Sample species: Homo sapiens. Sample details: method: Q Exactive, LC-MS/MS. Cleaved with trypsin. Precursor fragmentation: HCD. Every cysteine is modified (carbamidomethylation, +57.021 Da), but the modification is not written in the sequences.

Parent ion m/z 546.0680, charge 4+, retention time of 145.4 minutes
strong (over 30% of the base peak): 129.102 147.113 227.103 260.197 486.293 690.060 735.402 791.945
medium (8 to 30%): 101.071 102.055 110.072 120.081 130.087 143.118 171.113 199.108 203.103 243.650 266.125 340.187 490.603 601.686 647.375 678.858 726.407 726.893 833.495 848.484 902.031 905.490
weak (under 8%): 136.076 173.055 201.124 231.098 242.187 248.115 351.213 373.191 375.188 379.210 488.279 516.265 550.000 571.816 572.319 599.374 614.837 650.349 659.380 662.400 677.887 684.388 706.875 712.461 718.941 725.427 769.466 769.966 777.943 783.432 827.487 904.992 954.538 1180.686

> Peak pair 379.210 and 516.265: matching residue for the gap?
The residue mass of histidine (H) is 137.059, which matches the gap of 137.055.

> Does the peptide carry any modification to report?
The answer is no.

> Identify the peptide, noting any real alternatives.
- LGAHHQTLQRLVDILPEIK, 0.99

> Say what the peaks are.
ion	m/z
immonium Q	101.07
immonium E	102.06
immonium H	110.07
y_1-18	129.10
y_1-17	130.09
a_2	143.12
y_1	147.11
b_2	171.11
internal-PE-28	199.11
internal-PE	227.10
y_2-18	242.19
y_4(2+)	243.65
y_2	260.20
internal-HQ	266.13
internal-LPE	340.19
a_4	351.21
b_7(2+)	373.19
b_4	379.21
y_4	486.29
b_13(3+)	490.60
b_5	516.27
b_10(2+)	571.82
y_5	599.37
y_15(3+)	601.69
y_16(3+)	647.38
y_11(2+)	662.40
b_12(2+)	677.89
y_18(3+)	690.06
y_6	712.46
y_12(2+)	718.94
b_13-17(2+)	726.89
b_13(2+)	735.40
y_13(2+)	769.47
y_13(2+)+i	769.97
b_14-17(2+)	783.43
b_14(2+)	791.95
y_7	827.49
y_14(2+)	833.50
b_15(2+)	848.48
y_15(2+)	902.03

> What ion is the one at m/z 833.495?
What appears at m/z 833.495 is y_14(2+), namely the last 14 residues (QTLQRLVDILPEIK), charge 2+.

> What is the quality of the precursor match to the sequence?
Expected m/z 546.0680; deviation 0.0 ppm.

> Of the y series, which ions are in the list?
y1, y2, y4, y5, y6, y7, y11, y12, y13, y14, y15, y16 and y18.

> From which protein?
Carbonic anhydrase 5A, mitochondrial (CA5A, P35218), residues 186 to 204.